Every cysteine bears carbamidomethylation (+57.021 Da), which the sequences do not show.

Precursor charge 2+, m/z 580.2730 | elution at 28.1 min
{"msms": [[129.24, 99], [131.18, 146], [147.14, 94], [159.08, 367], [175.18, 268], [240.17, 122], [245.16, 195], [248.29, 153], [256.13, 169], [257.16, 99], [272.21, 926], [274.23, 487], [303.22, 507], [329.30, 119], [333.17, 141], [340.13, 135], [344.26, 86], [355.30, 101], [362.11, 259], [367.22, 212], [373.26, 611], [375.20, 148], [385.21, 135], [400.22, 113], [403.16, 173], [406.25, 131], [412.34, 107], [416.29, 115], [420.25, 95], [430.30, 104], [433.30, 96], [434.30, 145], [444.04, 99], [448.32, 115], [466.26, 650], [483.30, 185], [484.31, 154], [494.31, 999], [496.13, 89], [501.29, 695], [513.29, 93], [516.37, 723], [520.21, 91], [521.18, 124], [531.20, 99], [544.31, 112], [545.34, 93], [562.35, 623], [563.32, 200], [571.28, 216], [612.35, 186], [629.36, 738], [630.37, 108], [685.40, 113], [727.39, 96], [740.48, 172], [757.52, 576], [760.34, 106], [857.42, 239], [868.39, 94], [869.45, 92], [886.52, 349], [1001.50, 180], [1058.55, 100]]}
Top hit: TGDEQQQTPR
Est. probability: 99%
PTMs: none | Error: +4.2 ppm | Backbone bonds with an ion: 9 of 9 | Neutral mass: 1158.531 Da | Order not fixed by the main ion series: none
Identified fragments: 131.18 -> a2, 159.08 -> b2, 175.18 -> y1, 256.13 -> b3-H2O, 272.21 -> y2, 274.23 -> b3, 373.26 -> y3, 375.20 -> a4, 385.21 -> b4-H2O, 403.16 -> b4, 483.30 -> y4-H2O, 501.29 -> y4, 513.29 -> b5-H2O, 531.20 -> b5, 571.28 -> parent-H2O 2+, 612.35 -> y5-NH3, 629.36 -> y5, 630.37 -> y5 13C, 757.52 -> y6, 886.52 -> y7, 1001.50 -> y8, 1058.55 -> y9

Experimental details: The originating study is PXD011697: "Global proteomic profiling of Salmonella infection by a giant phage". The sample was taken from Salmonella phage SPN3US. Recorded for this sample: material: cells; medium: M9CA medium with glucose. Protease used: trypsin. Instrument | Orbitrap Fusion Lumos. Expect fragment mass errors of up to 0.5 m/z.